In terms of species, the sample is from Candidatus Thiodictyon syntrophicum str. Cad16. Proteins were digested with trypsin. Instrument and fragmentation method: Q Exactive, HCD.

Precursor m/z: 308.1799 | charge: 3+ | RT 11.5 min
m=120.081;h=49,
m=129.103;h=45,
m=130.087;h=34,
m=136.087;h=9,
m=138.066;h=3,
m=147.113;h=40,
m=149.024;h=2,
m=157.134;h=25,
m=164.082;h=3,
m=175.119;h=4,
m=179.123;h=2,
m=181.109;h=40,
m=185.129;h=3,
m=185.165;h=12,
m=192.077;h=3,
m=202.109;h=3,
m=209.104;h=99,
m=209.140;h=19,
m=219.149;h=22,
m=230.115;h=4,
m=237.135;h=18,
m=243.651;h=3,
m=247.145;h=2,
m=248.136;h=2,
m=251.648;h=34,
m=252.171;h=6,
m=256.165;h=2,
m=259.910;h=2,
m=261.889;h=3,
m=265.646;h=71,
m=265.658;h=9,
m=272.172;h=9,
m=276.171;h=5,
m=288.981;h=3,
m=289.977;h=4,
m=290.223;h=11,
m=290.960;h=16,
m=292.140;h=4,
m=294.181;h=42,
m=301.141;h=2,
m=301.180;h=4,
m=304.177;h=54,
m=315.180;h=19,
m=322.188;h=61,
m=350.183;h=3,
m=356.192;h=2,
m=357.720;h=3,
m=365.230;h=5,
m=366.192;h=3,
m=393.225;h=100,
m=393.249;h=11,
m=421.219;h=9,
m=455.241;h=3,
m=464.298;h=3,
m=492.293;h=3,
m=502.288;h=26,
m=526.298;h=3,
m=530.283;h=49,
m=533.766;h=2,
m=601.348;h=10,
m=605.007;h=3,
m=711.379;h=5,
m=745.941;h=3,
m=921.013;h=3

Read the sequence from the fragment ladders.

Converting the precursor at m/z 308.1799 (3+) to neutral mass gives 921.518 Da.

Stepping through the y ions from the C-terminus, beginning from water plus a proton (19.018):
y1 147.113: +128.095 = K
y2 294.181: +147.068 = F
y3 393.249: +99.068 = V
y5 601.348: +208.099 = a gap consistent with A + H
Delta (MH+ - last y): 321.18 = a gap of unknown composition

The b ions, taken from the N-terminus, build up from a proton (1.007):
b2 209.104: +208.097 = a gap consistent with A + H
b3 322.188: +113.084 = L/I
b4 393.225: +71.037 = A
b5 530.283: +137.058 = H
From the last b ion up to MH+ less water: 374.23 = a gap of unknown composition

So far the sequence reads {208.097}LAHVFK, with masses in place of the unread parts. L stands for leucine or isoleucine, which have the same mass.

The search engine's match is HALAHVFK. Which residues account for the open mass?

208.097 = HA (calculated 208.096)
The whole peptide comes to 921.518 Da, against 921.518 measured.

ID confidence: almost certain
Matched peaks: b4 = 393.225 | b2 = 209.104 | b5++ = 265.646 | b3 = 322.188 | b3-H2O = 304.177 | b5 = 530.283 | imm(F) = 120.081 | y1-H2O = 129.103 | y2 = 294.181 | y1 = 147.113 | a2 = 181.109 | y1-NH3 = 130.087 | a5 = 502.288 | int AL-CO = 157.134 | int VF-CO = 219.149 | int HV-CO = 209.140 | b6++ = 315.180 | int HV = 237.135 | y3 = 393.249 | y5 = 601.348 | y4++ = 265.658 | y2-H2O = 276.171 | a4 = 365.230 | y5++ = 301.180 | int AL = 185.129 | y6++ = 357.720 | int AHVF = 455.241 | int ALA = 256.165 | int VF = 247.145